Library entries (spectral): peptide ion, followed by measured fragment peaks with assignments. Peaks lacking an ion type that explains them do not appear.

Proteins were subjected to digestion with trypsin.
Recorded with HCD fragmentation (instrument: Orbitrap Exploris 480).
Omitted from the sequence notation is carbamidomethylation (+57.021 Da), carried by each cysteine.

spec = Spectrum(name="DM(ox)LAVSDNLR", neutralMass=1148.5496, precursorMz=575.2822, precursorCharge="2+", mz_values=np.array([104.0528,143.1179,157.1342,159.1118,171.1130,175.1188,185.1275,187.1082,199.0711,263.0692,288.2024,312.1548,343.1601,358.1402,376.1533,402.2459,447.1903,517.2702,604.3048,703.3731,774.4097,887.4937]), intensity_values=np.array([17.4,5.7,5.1,5.5,5.0,19.4,4.9,8.3,13.0,100.0,5.8,5.1,6.3,5.4,43.5,11.1,18.1,7.2,60.0,87.7,90.3,73.8]), ann=["Imm-M","internal AV-CO","internal LA-CO","internal VS-CO","internal AV","y1","internal LA","internal VS","b2-CH4SO","b2","y2","b3-CH4SO","internal DNL","b3-H2O","b3","y3","b4","y4","y5","y6","y7","y8"])
Probability correct: 0.99

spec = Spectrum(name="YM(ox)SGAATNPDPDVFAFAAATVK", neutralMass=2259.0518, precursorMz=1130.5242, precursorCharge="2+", mz_values=np.array([136.0755,147.1132,216.0979,219.1124,246.1803,287.1350,311.1058,347.2281,398.1364,418.2657,455.1600,462.1988,489.3019,498.1977,508.1808,526.1964,533.2363,560.3422,569.2366,579.2223,597.2327,634.2800,680.2676,698.2769,707.4091,748.3262,778.4468,794.3118,795.3018,812.3232,925.5131,1024.5907,1121.5247,1236.6643,1351.6854,1448.7448,1562.7823,1663.8423,1734.8856,1949.9607]), intensity_values=np.array([4.6,4.1,3.4,3.2,3.5,4.4,12.8,7.5,4.3,6.2,4.5,3.7,8.7,5.7,3.8,13.0,9.1,9.3,6.8,7.6,13.0,4.3,13.6,8.1,8.2,7.1,7.5,12.3,9.3,21.3,10.0,4.5,3.5,46.2,6.8,100.0,23.0,18.9,11.6,3.2]), ann=["Imm-Y","y1","internal TN","internal FA","y2","internal ATN","b2","y3","b3","y4","b4","b5-CH4SO","y5","a5","b5-H2O","b5","b6-CH4SO","y6","a6","b6-H2O","b6","b7-CH4SO","b7-H2O","b7","y7","b8-CH4SO","y8","b8-H2O","b8-NH3","b8","y9","y10","precursor-H2O++","y12","y13","y14","y15","y16","y17","y20"])
Probability correct: 0.90

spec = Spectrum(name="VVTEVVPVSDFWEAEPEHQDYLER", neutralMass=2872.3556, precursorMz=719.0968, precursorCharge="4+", mz_values=np.array([120.0808,136.0756,159.0916,169.1337,171.1493,173.1282,175.1189,197.1287,199.1443,201.1228,227.1016,231.0972,330.1675,399.1848,411.2226,429.2335,510.2906,528.3032,580.3058,593.7779,609.3560,627.3721,693.8179,695.3328,749.3347,749.8211,758.3380,851.3746,960.4467,1025.9363,1026.4451,1186.5492,1386.6274]), intensity_values=np.array([100.0,16.4,71.5,27.5,56.9,11.1,15.3,23.9,34.4,26.8,11.0,30.7,31.0,17.9,11.5,43.7,12.4,58.0,15.3,47.0,10.5,44.3,28.5,14.7,14.9,14.2,35.0,35.7,13.7,12.6,25.0,51.1,10.7]), ann=["Imm-F","Imm-Y","Imm-W","internal VP-CO","a2","internal VT-CO","y1","internal VP","b2","internal VT","internal EP","internal TE","internal VTE","internal PVSD","b4-H2O","b4","b5-H2O","b5","y4","y9++","b6-H2O","b6","y11++","y5","y12-H2O++","y12-NH3++","y12++","y13++","y7","y16++","y16++ M+1","y9","y11"])
Probability correct: 0.99